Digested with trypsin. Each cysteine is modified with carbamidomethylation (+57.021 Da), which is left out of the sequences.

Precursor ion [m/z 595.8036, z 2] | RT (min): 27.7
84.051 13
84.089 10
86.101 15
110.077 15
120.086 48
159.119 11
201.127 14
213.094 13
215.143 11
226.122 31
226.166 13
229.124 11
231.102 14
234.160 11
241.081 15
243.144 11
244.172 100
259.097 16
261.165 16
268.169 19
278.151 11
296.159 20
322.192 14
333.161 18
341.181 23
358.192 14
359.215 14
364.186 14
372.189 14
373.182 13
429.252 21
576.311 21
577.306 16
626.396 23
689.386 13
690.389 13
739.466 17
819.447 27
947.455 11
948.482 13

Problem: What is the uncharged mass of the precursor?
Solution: 1189.593 Da, found by subtracting 1.00728 from the m/z and multiplying the difference by 2.

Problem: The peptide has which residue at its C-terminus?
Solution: K, lysine.

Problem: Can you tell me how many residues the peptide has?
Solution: It contains 11 residues.

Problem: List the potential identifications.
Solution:
1) GSVEEIFANPK [99%]

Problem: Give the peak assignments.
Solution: 226.12 -> b3-H2O; 244.17 -> y2; 333.16 -> internal FAN; 341.18 -> y3-NH3; 373.18 -> b4; 429.25 -> y4; 576.31 -> y5; 577.31 -> y5 isotope; 689.39 -> y6; 947.46 -> b9

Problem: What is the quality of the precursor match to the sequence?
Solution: Error -4.4 ppm vs. calculated m/z 595.8062.

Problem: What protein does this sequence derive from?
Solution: Methionine import ATP-binding protein MetN (metN, O26096, Helicobacter pylori), residues 221 to 231.